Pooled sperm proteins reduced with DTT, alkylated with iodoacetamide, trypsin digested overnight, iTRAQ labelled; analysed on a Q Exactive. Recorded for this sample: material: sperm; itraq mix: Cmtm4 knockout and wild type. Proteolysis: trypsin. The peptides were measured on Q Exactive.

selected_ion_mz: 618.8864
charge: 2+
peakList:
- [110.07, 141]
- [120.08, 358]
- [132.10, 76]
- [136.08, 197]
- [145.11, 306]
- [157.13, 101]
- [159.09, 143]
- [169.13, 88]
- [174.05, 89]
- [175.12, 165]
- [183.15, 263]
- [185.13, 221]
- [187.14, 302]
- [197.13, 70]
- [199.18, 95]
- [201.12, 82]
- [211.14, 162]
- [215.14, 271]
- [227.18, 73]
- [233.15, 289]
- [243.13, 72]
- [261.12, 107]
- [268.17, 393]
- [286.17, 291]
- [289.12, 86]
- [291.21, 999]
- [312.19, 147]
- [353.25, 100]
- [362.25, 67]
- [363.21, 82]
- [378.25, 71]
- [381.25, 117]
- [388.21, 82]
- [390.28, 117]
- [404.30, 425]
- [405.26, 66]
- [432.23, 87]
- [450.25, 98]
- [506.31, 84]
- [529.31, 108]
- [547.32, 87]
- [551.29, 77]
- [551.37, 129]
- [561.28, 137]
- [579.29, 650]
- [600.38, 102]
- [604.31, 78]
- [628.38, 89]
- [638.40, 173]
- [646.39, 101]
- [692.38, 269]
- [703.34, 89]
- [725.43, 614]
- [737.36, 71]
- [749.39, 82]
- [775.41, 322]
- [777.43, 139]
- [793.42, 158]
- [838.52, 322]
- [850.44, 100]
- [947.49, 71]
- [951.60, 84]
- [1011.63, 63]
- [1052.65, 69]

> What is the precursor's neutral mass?
The calculation (m/z − 1.00728) × 2 returns 1235.758 Da.

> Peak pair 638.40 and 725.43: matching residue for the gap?
Subtraction gives 87.03, which matches the residue mass of serine (S) (87.03).

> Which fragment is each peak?
ion	m/z
y1	291.21
y2	404.30
y3	551.37
y4	638.40
y5	725.43
y6	838.52
y7	951.60
y8	1052.65
b2	185.13
b3	286.17
b3-18	268.17
b4-18	381.25
a2	157.13
imm(F)	120.08
intact tag	145.11

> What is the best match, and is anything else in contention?
IATLISSFLK[+144.1021]
Confidence: 0.99

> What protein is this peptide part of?
Phosphoacetylglucosamine mutase (Pgm3, Q9CYR6), residues 301 to 310.

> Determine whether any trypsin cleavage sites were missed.
Zero missed sites.

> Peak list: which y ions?
y1, y2, y3, y4, y5, y6, y7 and y8.

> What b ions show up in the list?
b2 and b3.